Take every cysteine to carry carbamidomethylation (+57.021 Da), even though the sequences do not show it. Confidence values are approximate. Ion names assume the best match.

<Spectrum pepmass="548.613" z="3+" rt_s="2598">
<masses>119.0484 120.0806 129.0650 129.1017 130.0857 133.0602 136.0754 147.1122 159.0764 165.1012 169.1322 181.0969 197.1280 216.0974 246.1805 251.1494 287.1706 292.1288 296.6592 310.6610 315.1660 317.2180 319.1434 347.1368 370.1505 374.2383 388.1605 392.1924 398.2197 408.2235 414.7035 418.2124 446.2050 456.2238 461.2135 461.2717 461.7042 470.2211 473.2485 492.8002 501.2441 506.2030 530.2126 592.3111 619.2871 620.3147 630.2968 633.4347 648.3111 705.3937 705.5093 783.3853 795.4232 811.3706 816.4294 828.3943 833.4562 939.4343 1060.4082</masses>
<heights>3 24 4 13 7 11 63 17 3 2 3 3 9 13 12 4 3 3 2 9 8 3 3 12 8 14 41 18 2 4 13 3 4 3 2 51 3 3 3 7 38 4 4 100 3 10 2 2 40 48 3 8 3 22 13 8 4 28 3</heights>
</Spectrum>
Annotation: 147.11 (y1+ +K); 246.18 (y2+ +V); 317.22 (y3+ +A); 374.24 (y4+ +G); 461.27 (y5+ +S); 592.31 (y6+ +M); 296.66 (y6++); 705.39 (y7+ +I); 833.46 (y8+ +Q); 388.16 (b3+ +SYH); 501.24 (b4+ +I); 648.31 (b5+ +F); 811.37 (b6+ +Y); 939.43 (b7+ +Q); 470.22 (b7++); 129.10 (y1-H2O+); 130.09 (y1-NH3+); 816.43 (y8-NH3+); 408.22 (y8-H2O++); 370.15 (b3-H2O+); 630.30 (b5-H2O+); 461.21 (b7-H2O++); 461.70 (b7-NH3++); 473.25 (a4+); 620.31 (a5+); 783.39 (a6+); 129.07 (internal-GA); 216.10 (internal-SGA); 251.15 (internal-HI); 292.13 (internal-YQ); 315.17 (internal-SGAV); 347.14 (internal-MSGA); 398.22 (internal-HIF); 120.08 (immonium F); 136.08 (immonium Y)
Rank 1: SYHIFYQIMSGAVK 0.99
Mods: none
Theoretical neutral mass: 1642.8177 Da
Intensity explained: 83%
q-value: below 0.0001
Species: Nezara viridula

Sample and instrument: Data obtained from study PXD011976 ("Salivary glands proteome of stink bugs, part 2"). The biological material was derived from Nezara viridula. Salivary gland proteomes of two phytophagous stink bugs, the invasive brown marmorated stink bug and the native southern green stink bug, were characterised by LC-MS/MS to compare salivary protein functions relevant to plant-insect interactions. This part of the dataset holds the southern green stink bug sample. Conditions of this sample: material: salivary glands; sex and stage: mature female; extract: soluble protein extract, trypsin digest. Enzymatic digestion was performed using trypsin. The instrument was Q Exactive Plus.